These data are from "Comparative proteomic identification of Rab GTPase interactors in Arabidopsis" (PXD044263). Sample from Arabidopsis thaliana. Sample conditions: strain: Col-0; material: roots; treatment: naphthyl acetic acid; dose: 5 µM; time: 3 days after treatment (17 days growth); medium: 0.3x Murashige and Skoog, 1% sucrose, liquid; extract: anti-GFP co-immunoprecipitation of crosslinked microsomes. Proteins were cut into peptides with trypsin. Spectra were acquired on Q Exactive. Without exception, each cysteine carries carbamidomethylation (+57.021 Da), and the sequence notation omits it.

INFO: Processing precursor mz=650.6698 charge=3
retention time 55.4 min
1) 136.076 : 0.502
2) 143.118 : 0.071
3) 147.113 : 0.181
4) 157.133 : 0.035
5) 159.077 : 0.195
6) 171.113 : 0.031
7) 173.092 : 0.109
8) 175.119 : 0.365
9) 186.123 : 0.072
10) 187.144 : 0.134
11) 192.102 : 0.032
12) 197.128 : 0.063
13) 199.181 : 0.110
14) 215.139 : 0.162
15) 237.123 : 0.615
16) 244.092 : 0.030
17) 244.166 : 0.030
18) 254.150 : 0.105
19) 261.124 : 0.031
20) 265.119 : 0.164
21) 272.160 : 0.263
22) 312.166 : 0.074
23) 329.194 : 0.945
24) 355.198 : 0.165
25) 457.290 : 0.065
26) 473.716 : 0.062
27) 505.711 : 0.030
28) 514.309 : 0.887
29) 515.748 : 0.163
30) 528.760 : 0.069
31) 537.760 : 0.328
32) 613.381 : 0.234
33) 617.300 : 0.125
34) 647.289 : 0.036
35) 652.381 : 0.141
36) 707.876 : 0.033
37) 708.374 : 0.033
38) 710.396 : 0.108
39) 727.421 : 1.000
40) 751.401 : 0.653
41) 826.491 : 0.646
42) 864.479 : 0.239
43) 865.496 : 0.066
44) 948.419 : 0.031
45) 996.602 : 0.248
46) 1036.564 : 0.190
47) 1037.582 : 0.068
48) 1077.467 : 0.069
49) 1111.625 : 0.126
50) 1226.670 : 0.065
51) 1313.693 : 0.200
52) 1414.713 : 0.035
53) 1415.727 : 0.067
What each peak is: 175.119 y1+ +R | 329.194 y3+ +PG | 457.290 y4+ +K | 514.309 y5+ +G | 613.381 y6+ +V | 727.421 y7+ +N | 826.491 y8+ +V | 996.602 y10+ +GL | 1111.625 y11+ +D | 1226.670 y12+ +D | 1313.693 y13+ +S | 1414.713 y14+ +T | 707.876 y14++ | 159.077 b2+ +TG | 272.160 b3+ +L | 312.166 y3-NH3+ | 710.396 y7-NH3+ | 254.150 b3-H2O+ | 355.198 b4-H2O+ | 244.166 a3+ | 143.118 internal GL-CO | 171.113 internal GL | 186.123 internal GK | 187.144 internal LT-CO | 197.128 internal LT-H2O | 215.139 internal LT | 237.123 internal TY-CO | 265.119 internal TY | 136.076 immonium Y | 708.374 y14++ isotope
Match: TGLTYTSDDGLVNVGKPGR
Confidence in the match: 99%
Stretches of unproven order: T1-G2, T4-Y5, G10-L11, P17-G18